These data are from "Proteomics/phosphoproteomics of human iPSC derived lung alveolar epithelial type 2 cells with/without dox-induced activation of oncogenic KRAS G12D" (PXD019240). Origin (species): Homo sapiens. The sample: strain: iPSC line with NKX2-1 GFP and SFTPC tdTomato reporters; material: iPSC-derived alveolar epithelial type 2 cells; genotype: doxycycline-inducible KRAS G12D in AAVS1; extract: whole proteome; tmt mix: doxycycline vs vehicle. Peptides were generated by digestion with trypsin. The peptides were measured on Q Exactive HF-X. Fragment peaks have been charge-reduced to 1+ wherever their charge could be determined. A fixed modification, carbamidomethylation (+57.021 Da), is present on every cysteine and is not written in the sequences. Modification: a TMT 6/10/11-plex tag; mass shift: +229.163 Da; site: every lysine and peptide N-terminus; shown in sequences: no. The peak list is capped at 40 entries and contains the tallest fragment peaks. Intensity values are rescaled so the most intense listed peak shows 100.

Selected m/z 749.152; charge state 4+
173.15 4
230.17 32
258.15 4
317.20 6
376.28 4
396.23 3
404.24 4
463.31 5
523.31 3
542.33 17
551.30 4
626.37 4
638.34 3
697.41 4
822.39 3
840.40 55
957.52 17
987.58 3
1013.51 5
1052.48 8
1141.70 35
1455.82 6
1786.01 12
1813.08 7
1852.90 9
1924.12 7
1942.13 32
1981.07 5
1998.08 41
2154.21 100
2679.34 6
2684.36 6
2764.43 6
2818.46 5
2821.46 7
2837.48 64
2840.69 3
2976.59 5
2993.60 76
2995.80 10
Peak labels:
y1 376.28
y2 463.31
y3 626.37
y4 697.41
y6 1141.70
y9 1455.82
y10 1813.08
y11 1942.13
y13 2154.21
b1 317.20
b2 404.24
b3 551.30
b4 638.34
b6 840.40
b8 1052.48
b13 1852.90
y11-H2O 1924.12
b6-H2O 822.39
a3 523.31
p 2993.60
cleaved tag 230.17
Possible peptides:
1. SSFSSDPDEKAQDSKAYSK (very high)
Modified residues: only the fixed ones | Molecular formula: C119[13C]16H213N27[15N]4O44 | Calculated mass: 2992.5801 Da | Explained intensity: 65% | Bond coverage: 13 of 18 | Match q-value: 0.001 | Order taken from the database: S5-D6, P7-D8, A11-D13, S14-K15